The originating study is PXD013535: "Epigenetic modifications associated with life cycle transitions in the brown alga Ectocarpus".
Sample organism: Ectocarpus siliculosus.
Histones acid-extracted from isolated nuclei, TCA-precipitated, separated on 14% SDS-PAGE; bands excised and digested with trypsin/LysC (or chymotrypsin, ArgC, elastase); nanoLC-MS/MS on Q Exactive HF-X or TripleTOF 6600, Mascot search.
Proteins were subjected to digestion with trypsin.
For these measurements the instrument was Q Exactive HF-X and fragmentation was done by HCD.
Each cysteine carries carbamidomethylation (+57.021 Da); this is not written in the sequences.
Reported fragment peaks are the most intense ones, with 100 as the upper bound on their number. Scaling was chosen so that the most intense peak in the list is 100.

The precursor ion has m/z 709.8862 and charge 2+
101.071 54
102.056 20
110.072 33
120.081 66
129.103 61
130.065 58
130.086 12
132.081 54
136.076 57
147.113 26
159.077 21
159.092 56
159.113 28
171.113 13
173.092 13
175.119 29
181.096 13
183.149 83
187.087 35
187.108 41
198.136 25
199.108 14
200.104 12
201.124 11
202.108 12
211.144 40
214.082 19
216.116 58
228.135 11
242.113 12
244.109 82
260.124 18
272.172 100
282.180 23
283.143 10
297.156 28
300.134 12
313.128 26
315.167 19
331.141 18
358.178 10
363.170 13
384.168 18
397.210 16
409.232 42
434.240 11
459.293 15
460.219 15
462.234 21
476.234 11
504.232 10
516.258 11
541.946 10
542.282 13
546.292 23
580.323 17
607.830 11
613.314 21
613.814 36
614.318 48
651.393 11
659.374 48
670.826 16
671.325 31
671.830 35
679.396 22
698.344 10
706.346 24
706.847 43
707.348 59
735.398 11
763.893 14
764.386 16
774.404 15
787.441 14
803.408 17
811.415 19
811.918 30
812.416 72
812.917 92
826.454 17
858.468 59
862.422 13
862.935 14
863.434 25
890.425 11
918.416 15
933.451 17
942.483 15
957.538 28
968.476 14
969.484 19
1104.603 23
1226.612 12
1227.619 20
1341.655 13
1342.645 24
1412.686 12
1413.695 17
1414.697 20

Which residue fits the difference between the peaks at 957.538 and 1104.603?
The two peaks differ by 147.065; this matches phenylalanine (F), residue mass 147.068.

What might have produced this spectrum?
VSQFVAQAEAQLK (secure)

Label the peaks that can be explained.
147.113 = y1 | 459.293 = y4 | 659.374 = y6 | 858.468 = y8 | 957.538 = y9 | 1104.603 = y10 | 187.108 = b2 | 315.167 = b3 | 462.234 = b4 | 129.103 = y1-H2O | 130.086 = y1-NH3 | 607.830 = y11-H2O++ | 297.156 = b3-H2O | 159.113 = a2 | 434.240 = a4 | 101.071 = immonium Q | 102.056 = immonium E | 120.081 = immonium F

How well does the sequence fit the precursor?
The error is +0.9 ppm, given a calculated m/z of 709.8855.

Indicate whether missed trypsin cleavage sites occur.
No missed cleavages.